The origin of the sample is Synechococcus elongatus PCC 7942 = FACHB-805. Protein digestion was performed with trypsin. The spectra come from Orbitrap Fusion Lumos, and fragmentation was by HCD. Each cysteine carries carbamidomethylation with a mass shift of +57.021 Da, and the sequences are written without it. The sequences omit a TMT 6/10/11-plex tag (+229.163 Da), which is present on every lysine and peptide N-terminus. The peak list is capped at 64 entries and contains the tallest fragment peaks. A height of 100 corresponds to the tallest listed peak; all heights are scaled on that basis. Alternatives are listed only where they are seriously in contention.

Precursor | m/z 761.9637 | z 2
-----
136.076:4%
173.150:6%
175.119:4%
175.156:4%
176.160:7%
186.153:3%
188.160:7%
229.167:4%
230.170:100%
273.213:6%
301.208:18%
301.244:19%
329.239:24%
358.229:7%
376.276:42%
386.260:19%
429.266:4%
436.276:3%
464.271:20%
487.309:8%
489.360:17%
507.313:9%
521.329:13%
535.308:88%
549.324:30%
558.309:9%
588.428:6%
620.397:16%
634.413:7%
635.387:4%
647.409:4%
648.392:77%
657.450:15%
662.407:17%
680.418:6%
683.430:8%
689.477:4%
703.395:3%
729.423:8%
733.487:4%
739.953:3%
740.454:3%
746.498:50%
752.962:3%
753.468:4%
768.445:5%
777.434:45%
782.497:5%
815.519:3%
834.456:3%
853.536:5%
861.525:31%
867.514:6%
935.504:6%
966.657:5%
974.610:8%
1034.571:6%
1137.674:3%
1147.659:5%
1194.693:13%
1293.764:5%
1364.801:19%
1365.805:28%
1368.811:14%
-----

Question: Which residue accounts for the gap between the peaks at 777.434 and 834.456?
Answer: The step is 57.022; glycine (G) has residue mass 57.021 and matches it.

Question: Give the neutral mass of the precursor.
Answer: Neutral mass: 1521.913 Da; formula: (m/z − 1.00728) × 2.

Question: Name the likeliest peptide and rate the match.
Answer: VGYIN[Deamidated]GTVIK
Conf.: 99%
Other candidates: none in contention

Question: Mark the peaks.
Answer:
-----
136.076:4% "Imm-Y"
173.150:6% "?"
175.119:4% "?"
175.156:4% "?"
176.160:7% "?"
186.153:3% "?"
188.160:7% "?"
229.167:4% "?"
230.170:100% "whole tag"
273.213:6% "?"
301.208:18% "?"
301.244:19% "a1"
329.239:24% "b1"
358.229:7% "?"
376.276:42% "y1"
386.260:19% "b2"
429.266:4% "?"
436.276:3% "?"
464.271:20% "?"
487.309:8% "?"
489.360:17% "y2"
507.313:9% "?"
521.329:13% "a3"
535.308:88% "?"
549.324:30% "b3"
558.309:9% "?"
588.428:6% "y3"
620.397:16% "?"
634.413:7% "a4"
635.387:4% "?"
647.409:4% "?"
648.392:77% "?"
657.450:15% "?"
662.407:17% "b4"
680.418:6% "?"
683.430:8% "?"
689.477:4% "y4"
703.395:3% "?"
729.423:8% "?"
733.487:4% "?"
739.953:3% "?"
740.454:3% "?"
746.498:50% "y5"
752.962:3% "parent-H2O++"
753.468:4% "parent-H2O++ 13C"
768.445:5% "?"
777.434:45% "b5"
782.497:5% "?"
815.519:3% "?"
834.456:3% "b6"
853.536:5% "?"
861.525:31% "y6"
867.514:6% "?"
935.504:6% "b7"
966.657:5% "?"
974.610:8% "y7"
1034.571:6% "b8"
1137.674:3% "y8"
1147.659:5% "b9"
1194.693:13% "y9"
1293.764:5% "?"
1364.801:19% "?"
1365.805:28% "?"
1368.811:14% "?"
-----

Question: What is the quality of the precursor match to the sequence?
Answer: -2.9 ppm, based on a calculated m/z of 761.9659.

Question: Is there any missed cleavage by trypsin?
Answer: No missed sites.